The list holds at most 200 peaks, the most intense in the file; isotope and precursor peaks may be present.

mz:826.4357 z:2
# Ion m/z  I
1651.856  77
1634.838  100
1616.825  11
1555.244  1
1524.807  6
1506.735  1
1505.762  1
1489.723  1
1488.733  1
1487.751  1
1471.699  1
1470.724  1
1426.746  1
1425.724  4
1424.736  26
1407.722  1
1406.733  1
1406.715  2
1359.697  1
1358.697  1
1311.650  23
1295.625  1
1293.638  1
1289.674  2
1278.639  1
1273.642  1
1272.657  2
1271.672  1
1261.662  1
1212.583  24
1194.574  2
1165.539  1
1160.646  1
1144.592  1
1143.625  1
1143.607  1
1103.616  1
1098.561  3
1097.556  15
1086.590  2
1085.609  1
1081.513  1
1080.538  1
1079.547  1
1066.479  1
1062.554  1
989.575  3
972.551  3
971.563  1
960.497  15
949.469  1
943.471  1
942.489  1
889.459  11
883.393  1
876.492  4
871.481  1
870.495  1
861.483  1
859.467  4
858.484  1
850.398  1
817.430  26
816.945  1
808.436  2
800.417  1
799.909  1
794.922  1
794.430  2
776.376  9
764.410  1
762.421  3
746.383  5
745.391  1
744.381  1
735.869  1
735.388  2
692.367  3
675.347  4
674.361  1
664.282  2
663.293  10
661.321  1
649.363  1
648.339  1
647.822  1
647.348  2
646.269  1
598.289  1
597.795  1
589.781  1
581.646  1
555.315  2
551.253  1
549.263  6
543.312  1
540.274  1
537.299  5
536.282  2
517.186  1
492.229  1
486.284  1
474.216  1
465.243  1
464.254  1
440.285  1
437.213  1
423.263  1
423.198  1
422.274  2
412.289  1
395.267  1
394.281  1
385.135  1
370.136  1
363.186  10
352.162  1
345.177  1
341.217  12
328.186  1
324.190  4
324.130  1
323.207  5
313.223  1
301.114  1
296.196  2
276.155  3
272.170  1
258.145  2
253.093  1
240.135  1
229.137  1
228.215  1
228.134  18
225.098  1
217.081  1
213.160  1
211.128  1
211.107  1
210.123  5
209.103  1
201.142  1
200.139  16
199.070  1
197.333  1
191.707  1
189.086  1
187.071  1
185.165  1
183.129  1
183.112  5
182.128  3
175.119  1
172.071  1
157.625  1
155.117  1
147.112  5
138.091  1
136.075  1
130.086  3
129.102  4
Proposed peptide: QVIVDHALINGESEK
How sure: very strong
Molecular formula: C71H118N20O25
Precursor error: -0.5 ppm
Explained intensity: 70%
Bond coverage: 13 of 14
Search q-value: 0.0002
Marked peaks: y1-H2O = 129.10 | y1-NH3 = 130.09 | y1 = 147.11 | NG internal = 172.07 | VI-CO internal = 185.17 | GE internal = 187.07 | ES-CO internal = 189.09 | ES-H2O internal = 199.07 | a2 = 200.14 | a2+i = 201.14 | HA internal = 209.10 | b2-H2O = 210.12 | b2-NH3 = 211.11 | b2-H2O+i = 211.13 | VI internal = 213.16 | ES internal = 217.08 | DH-CO internal = 225.10 | b2 = 228.13 | b2+i = 229.14 | DH internal = 253.09 | y2-H2O = 258.15 | y2 = 276.16 | NGE internal = 301.11 | a3 = 313.22 | b3-H2O = 323.21 | DHA internal = 324.13 | b3-NH3 = 324.19 | IVD internal = 328.19 | b3 = 341.22 | y3-H2O = 345.18 | VDH internal = 352.16 | y3 = 363.19 | a4 = 412.29 | b4-H2O = 422.27 | VDHA internal = 423.20 | b4-NH3 = 423.26 | DHAL internal = 437.21 | b4 = 440.29 | IVDH internal = 465.24 | y4-H2O = 474.22 | b9-H2O²⁺ = 486.28 | y4 = 492.23 | b5-H2O = 537.30 | y10-H2O²⁺ = 540.27 | b10-H2O²⁺ = 543.31 | b5 = 555.32 | y11-H2O²⁺ = 597.80 | y6-NH3 = 646.27 | y12-NH3²⁺ = 647.82 | y6 = 663.29 | b6-H2O = 674.36 | b6-NH3 = 675.35 | b6 = 692.37 | b14-H2O²⁺ = 744.38 | b7-H2O = 745.39 | b7-NH3 = 746.38 | y7 = 776.38 | parent-H2O²⁺ = 817.43 | b8-H2O = 858.48 | b8-NH3 = 859.47 | b8 = 876.49 | y8 = 889.46 | y9-H2O = 942.49 | y9-NH3 = 943.47 | y9 = 960.50 | b9-H2O = 971.56 | b9-NH3 = 972.55 | b9 = 989.58 | y10-H2O = 1079.55 | y10-NH3 = 1080.54 | b10-H2O = 1085.61 | b10-NH3 = 1086.59 | y10 = 1097.56 | y10+i = 1098.56 | b10 = 1103.62 | b11-NH3 = 1143.61 | b11 = 1160.65 | y11-H2O = 1194.57 | y11 = 1212.58 | b12-H2O = 1271.67 | b12-NH3 = 1272.66 | b12 = 1289.67 | y12-H2O = 1293.64 | y12 = 1311.65 | b13-H2O = 1358.70 | b13-NH3 = 1359.70 | y13-H2O = 1406.72 | y13-H2O+i = 1407.72 | y13 = 1424.74 | b14-H2O = 1487.75 | b14-NH3 = 1488.73 | b14 = 1505.76 | parent = 1651.86

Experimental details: Species of origin: Arabidopsis thaliana. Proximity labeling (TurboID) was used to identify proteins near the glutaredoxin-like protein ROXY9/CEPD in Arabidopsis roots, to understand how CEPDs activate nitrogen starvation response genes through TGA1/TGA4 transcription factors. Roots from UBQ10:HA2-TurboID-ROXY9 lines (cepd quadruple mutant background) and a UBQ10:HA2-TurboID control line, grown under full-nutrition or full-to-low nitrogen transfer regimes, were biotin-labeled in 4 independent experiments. Recorded for this sample: strain: Col-0; material: root; treatment: biotin 150 µM, 1 h; extract: streptavidin pull-down of biotinylated proteins. Peptides were produced with trypsin as the protease. Spectra were acquired on Q Exactive HF. Processing: isotope clusters collapsed and converted to charge 1; other peaks left as measured.